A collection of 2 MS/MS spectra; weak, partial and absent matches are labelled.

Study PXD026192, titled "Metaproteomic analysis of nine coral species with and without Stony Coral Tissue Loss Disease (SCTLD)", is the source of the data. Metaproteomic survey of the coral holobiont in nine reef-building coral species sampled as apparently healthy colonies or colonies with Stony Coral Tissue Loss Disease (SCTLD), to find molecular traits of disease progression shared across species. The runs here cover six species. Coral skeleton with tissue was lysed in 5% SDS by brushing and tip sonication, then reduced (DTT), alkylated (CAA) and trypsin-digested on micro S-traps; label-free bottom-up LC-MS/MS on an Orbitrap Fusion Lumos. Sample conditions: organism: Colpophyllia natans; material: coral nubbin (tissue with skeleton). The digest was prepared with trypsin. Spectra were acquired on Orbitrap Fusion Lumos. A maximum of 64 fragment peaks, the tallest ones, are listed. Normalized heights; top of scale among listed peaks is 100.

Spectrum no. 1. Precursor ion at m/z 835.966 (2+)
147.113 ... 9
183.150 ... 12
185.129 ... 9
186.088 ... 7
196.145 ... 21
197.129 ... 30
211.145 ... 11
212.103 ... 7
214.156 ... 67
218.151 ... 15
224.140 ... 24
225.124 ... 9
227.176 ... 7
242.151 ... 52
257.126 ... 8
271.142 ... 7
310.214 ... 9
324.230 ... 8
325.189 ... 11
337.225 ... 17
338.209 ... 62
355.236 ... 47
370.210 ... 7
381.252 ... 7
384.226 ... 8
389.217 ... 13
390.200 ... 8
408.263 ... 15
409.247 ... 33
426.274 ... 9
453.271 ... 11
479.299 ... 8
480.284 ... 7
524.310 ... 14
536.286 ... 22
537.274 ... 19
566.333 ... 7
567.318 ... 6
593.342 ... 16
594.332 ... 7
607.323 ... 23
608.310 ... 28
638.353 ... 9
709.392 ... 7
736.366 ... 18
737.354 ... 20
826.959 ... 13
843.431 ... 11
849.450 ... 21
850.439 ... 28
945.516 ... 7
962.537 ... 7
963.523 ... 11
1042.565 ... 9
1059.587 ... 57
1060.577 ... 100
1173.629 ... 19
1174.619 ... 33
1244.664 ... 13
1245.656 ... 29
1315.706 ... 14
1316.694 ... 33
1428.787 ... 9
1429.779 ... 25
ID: QLLAAN[Deamidated]PILEAFGNAK - about even, 40%; else QLLAANPILEAFGNAK selected as M+1 - less likely, 25%; else QLLAANPILEAFGN[Deamidated]AK - less likely, 10%; else none of these - less likely, 25%
Fragment ions under the best match: [(147.113, "y1"), (218.151, "y2"), (389.217, "y4"), (536.286, "y5"), (607.323, "y6"), (736.366, "y7"), (849.450, "y8"), (962.537, "y9"), (1059.587, "y10"), (1174.619, "y11"), (1245.656, "y12"), (1316.694, "y13"), (1429.779, "y14"), (242.151, "b2"), (355.236, "b3"), (426.274, "b4"), (709.392, "b7"), (945.516, "y9-NH3"), (1042.565, "y10-NH3"), (224.140, "b2-H2O"), (225.124, "b2-NH3"), (337.225, "b3-H2O"), (338.209, "b3-NH3"), (408.263, "b4-H2O"), (409.247, "b4-NH3"), (479.299, "b5-H2O"), (480.284, "b5-NH3"), (594.332, "b6-H2O"), (214.156, "a2"), (826.959, "precursor-H2O++"), (183.150, "PI-CO internal"), (185.129, "LA internal"), (186.088, "NA internal"), (211.145, "PI internal"), (227.176, "LL internal"), (324.230, "PIL internal"), (453.271, "PILE internal"), (524.310, "PILEA internal")]

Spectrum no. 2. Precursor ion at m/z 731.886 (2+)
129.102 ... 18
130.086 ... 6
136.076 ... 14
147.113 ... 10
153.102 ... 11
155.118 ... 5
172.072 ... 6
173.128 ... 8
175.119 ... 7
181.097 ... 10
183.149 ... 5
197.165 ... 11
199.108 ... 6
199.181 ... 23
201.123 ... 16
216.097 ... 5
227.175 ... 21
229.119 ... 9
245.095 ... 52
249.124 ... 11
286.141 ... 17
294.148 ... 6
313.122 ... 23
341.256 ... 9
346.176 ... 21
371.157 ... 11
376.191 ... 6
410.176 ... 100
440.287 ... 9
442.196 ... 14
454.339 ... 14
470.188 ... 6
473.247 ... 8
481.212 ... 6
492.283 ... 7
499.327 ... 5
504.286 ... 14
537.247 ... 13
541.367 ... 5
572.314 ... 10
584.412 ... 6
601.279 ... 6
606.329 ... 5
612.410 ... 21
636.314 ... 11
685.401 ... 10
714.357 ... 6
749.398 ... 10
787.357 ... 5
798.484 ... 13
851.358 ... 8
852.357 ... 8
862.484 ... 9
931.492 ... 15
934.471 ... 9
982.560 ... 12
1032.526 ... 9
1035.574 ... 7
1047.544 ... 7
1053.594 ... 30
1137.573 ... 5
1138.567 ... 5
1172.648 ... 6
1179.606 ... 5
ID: KVIISAPSADAPM[Oxidation]F - almost certain, 99%
Modifications: oxidation on M13
Intensity explained: 40%
Cleavage: one end was not made by the enzyme
Fragment ions: [(313.122, "y2"), (410.176, "y3"), (481.212, "y4"), (851.358, "y8"), (341.256, "b3"), (454.339, "b4"), (541.367, "b5"), (612.410, "b6"), (982.560, "b10"), (1053.594, "b11"), (249.124, "y2-CH4SO"), (346.176, "y3-CH4SO"), (787.357, "y8-CH4SO"), (1035.574, "b11-H2O"), (584.412, "a6"), (371.157, "PSAD internal"), (442.196, "PSADA internal"), (852.357, "y8 iso1")]